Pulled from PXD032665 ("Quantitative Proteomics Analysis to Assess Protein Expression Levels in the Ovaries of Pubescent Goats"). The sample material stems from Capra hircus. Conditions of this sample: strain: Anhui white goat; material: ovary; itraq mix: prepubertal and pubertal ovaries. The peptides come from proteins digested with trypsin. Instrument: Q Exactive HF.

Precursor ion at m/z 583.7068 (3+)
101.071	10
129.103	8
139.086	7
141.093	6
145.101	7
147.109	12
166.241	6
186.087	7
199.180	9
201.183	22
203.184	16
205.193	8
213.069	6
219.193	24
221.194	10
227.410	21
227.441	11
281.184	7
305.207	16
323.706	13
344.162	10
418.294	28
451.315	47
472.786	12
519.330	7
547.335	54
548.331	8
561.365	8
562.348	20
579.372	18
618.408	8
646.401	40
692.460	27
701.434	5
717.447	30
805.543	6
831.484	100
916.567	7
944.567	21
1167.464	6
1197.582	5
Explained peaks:
451.315	y1
579.372	y2
692.460	y3
805.543	y4
418.294	b1
547.335	b2
646.401	b3
717.447	b4
831.484	b5
944.567	b6
561.365	y2-H2O
562.348	y2-NH3
618.408	a3
916.567	a6
186.087	internal AN
101.071	immonium Q
Ranking:
  (+304.21)-LEVANLLLQK(+304.21) | 0.99
Calculated monoisotopic mass: 1748.1021 Da
Bonds covered: 9 of 9
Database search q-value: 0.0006
Neutral mass: 1748.099 Da
Residues whose order the peaks leave open: none